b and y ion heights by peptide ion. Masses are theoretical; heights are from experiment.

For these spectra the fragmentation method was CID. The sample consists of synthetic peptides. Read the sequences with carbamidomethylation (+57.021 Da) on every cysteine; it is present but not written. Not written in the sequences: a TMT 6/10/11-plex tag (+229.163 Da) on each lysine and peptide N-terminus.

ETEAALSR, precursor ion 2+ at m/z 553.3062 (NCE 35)
<peaks>
<p m="175.119" h="18"/> "y1",
<p m="262.151" h="5"/> "y2",
<p m="323.680" h="1"/> "y6++",
<p m="359.213" h="23"/> "b1",
<p m="374.203" h="2"/> "y7++",
<p m="375.235" h="5"/> "y3",
<p m="446.272" h="9"/> "y4",
<p m="460.260" h="12"/> "b2",
<p m="517.309" h="100"/> "y5",
<p m="589.303" h="51"/> "b3",
<p m="646.352" h="11"/> "y6",
<p m="660.340" h="31"/> "b4",
<p m="731.377" h="70"/> "b5",
<p m="747.400" h="40"/> "y7",
<p m="844.461" h="56"/> "b6",
<p m="931.493" h="34"/> "b7"
</peaks>

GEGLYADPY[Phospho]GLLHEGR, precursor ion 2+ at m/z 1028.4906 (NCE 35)
<peaks>
<p m="416.234" h="3"/> "b2",
<p m="473.256" h="2"/> "b3",
<p m="498.242" h="2"/> "y4",
<p m="586.340" h="5"/> "b4",
<p m="611.326" h="2"/> "y5",
<p m="749.403" h="5"/> "b5",
<p m="781.432" h="2"/> "y7",
<p m="820.440" h="6"/> "b6",
<p m="935.467" h="100"/> "b7",
<p m="941.435" h="1"/> "b15++",
<p m="1121.514" h="74"/> "y9",
<p m="1236.541" h="3"/> "y10",
<p m="1307.578" h="2"/> "y11",
<p m="1470.641" h="2"/> "y12",
<p m="1558.739" h="1"/> "b12"
</peaks>

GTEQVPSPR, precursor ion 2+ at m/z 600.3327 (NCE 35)
<peaks>
<p m="175.119" h="3"/> "y1",
<p m="272.172" h="8"/> "y2",
<p m="287.192" h="6"/> "b1",
<p m="342.195" h="3"/> "y6++",
<p m="359.204" h="2"/> "y3",
<p m="388.239" h="7"/> "b2",
<p m="406.717" h="1"/> "y7++",
<p m="456.257" h="41"/> "y4",
<p m="457.241" h="13"/> "y8++",
<p m="517.282" h="42"/> "b3",
<p m="555.325" h="14"/> "y5",
<p m="645.341" h="62"/> "b4",
<p m="683.383" h="34"/> "y6",
<p m="744.409" h="100"/> "b5",
<p m="812.426" h="9"/> "y7",
<p m="841.462" h="3"/> "b6",
<p m="913.474" h="8"/> "y8",
<p m="928.494" h="28"/> "b7",
<p m="1025.547" h="10"/> "b8"
</peaks>

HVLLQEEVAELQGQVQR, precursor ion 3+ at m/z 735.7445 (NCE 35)
<peaks>
<p m="589.343" h="24"/> "b8++",
<p m="692.466" h="13"/> "b4",
<p m="715.385" h="74"/> "y6",
<p m="745.924" h="45"/> "b11++",
<p m="813.926" h="3"/> "y14++",
<p m="820.524" h="5"/> "b5",
<p m="828.469" h="24"/> "y7",
<p m="838.464" h="37"/> "b13++",
<p m="902.494" h="42"/> "b14++",
<p m="952.028" h="50"/> "b15++",
<p m="957.511" h="18"/> "y8",
<p m="1016.057" h="100"/> "b16++",
<p m="1028.548" h="16"/> "y9",
<p m="1078.609" h="5"/> "b7",
<p m="1127.617" h="5"/> "y10",
<p m="1177.678" h="5"/> "b8",
<p m="1248.715" h="3"/> "b9"
</peaks>